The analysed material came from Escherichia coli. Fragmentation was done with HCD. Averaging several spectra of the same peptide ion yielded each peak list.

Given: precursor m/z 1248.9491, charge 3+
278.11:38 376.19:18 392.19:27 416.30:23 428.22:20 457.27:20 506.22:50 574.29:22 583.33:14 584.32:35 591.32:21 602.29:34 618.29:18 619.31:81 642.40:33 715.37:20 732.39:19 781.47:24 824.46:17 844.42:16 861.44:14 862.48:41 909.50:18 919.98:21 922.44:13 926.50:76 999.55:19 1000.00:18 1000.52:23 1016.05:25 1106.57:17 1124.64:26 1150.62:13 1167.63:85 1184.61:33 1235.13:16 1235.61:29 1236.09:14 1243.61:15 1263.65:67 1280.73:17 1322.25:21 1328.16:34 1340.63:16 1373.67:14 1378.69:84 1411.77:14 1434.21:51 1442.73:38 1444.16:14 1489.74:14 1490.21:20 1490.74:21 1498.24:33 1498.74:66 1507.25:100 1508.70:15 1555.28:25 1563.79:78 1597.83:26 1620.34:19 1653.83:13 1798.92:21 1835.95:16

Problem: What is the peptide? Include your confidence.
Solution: DLYNLLEQTEGTGVNVYTHGEMLPAHGYPELRK
Confidence: 99%

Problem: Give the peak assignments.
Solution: y3 = 416.30, y5 = 642.40, y7 = 862.48, y8 = 999.55, y10 = 1167.63, y10++ = 584.32, y11 = 1280.73, y12 = 1411.77, y14 = 1597.83, y16 = 1835.95, y17++ = 1000.00, y19++ = 1106.57, y21++ = 1184.61, y22++ = 1235.13, y23++ = 1263.65, y24++ = 1328.16, y25++ = 1378.69, y26++ = 1442.73, y27++ = 1507.25, y28++ = 1563.79, y29++ = 1620.34, b3 = 392.19, b4 = 506.22, b5 = 619.31, b6 = 732.39, b7 = 861.44, b25++ = 1373.67, y10-NH3 = 1150.62, y26-NH3++ = 1434.21, y27-H2O++ = 1498.24, y27-NH3++ = 1498.74, y28-NH3++ = 1555.28, b5-NH3 = 602.29, b6-NH3 = 715.37, b7-NH3 = 844.42, a5 = 591.32, int(YN) = 278.11, y22++ isotope = 1235.61, y22++ 2nd isotope = 1236.09

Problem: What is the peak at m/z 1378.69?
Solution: m/z 1378.69 = y25++; the last 25 residues (TEGTGVNVYTHGEMLPAHGYPELRK), charge 2+.

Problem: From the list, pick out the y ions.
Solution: y3, y5, y7, y8, y10, y11, y12, y14, y16, y17, y19, y21, y22, y23, y24, y25, y26, y27, y28 and y29.